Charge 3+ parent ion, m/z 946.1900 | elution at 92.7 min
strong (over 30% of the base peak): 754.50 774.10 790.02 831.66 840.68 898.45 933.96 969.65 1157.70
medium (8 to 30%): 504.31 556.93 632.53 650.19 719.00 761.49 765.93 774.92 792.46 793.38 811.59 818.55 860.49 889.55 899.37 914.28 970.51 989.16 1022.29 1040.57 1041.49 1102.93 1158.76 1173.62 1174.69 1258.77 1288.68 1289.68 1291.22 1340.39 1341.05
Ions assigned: y2 = 504.31, y3 = 632.53, y4 = 761.49, y5 = 860.49, y8 = 1157.70, y9 = 1258.77, b8 2+ = 556.93, b12 2+ = 719.00, b13 2+ = 754.50, b14 2+ = 790.02, b15 2+ = 840.68, b18 2+ = 989.16, b20 2+ = 1102.93, b15-H2O 2+ = 831.66, y8 isotope = 1158.76
Possible identities:
* [+229.1629]-NSVERPAEPVAGAATPSLVEQQK[+229.1629] (prob. 90%)
PTMs: a TMT 6/10/11-plex tag on the N-terminus and a TMT 6/10/11-plex tag on K23
Chemical formula: C117[13C]8H208N32[15N]2O40
Theoretical neutral mass: 2835.5496 Da
Error: -0.5 ppm
Bond coverage: 9 of 22

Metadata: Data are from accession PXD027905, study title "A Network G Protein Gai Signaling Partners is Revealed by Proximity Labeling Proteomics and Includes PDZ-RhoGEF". The sample was obtained from Homo sapiens. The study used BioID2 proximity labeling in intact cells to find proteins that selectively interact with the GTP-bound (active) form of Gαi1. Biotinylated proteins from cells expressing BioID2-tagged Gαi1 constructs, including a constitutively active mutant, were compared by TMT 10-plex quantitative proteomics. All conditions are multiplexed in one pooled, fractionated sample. Cleavage enzyme: trypsin. Measured on Orbitrap Fusion (CID). The fragment scans are low resolution (about ±0.5 m/z).